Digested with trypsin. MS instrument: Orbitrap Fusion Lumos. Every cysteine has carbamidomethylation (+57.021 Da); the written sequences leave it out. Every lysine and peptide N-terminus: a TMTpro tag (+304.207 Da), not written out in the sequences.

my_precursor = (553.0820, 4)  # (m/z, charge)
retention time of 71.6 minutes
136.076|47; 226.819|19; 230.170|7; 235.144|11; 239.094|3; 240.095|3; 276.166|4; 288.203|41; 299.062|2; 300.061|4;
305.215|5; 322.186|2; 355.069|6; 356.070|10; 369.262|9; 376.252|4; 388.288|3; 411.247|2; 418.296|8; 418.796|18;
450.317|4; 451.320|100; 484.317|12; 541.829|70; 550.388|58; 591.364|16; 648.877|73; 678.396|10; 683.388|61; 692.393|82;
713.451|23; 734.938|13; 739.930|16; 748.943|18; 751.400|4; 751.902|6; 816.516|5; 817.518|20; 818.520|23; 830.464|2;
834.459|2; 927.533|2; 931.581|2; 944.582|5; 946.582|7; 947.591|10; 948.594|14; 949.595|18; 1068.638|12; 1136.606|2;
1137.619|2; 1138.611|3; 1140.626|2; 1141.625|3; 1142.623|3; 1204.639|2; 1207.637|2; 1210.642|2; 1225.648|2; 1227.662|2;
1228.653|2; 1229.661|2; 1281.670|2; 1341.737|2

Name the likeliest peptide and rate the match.
KVMDVDSLYVK
Estimated confidence: 99%
Alternative assignments: none close

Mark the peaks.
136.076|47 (Y immonium); 226.819|19 (none); 230.170|7 (none); 235.144|11 (none); 239.094|3 (none); 240.095|3 (none); 276.166|4 (none); 288.203|41 (none); 299.062|2 (none); 300.061|4 (none);
305.215|5 (tag ion); 322.186|2 (none); 355.069|6 (none); 356.070|10 (none); 369.262|9 (b1(2+)); 376.252|4 (none); 388.288|3 (none); 411.247|2 (none); 418.296|8 (none); 418.796|18 (b2(2+));
450.317|4 (none); 451.320|100 (y1); 484.317|12 (b3(2+)); 541.829|70 (b4(2+)); 550.388|58 (y2); 591.364|16 (b5(2+)); 648.877|73 (b6(2+)); 678.396|10 (none); 683.388|61 (b7-H2O(2+)); 692.393|82 (b7(2+));
713.451|23 (y3); 734.938|13 (none); 739.930|16 (b8-H2O(2+)); 748.943|18 (none); 751.400|4 (none); 751.902|6 (none); 816.516|5 (none); 817.518|20 (none); 818.520|23 (none); 830.464|2 (b9(2+));
834.459|2 (none); 927.533|2 (none); 931.581|2 (none); 944.582|5 (none); 946.582|7 (none); 947.591|10 (none); 948.594|14 (none); 949.595|18 (none); 1068.638|12 (none); 1136.606|2 (none);
1137.619|2 (none); 1138.611|3 (none); 1140.626|2 (none); 1141.625|3 (none); 1142.623|3 (none); 1204.639|2 (none); 1207.637|2 (none); 1210.642|2 (none); 1225.648|2 (none); 1227.662|2 (none);
1228.653|2 (none); 1229.661|2 (none); 1281.670|2 (none); 1341.737|2 (none)

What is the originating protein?
Large ribosomal subunit protein uL22 (rplV, Q6MJ19), residues 62 to 72.

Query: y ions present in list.
y1, y2 and y3.

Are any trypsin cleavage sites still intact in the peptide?
Missed cleavage count: 1; located after K1.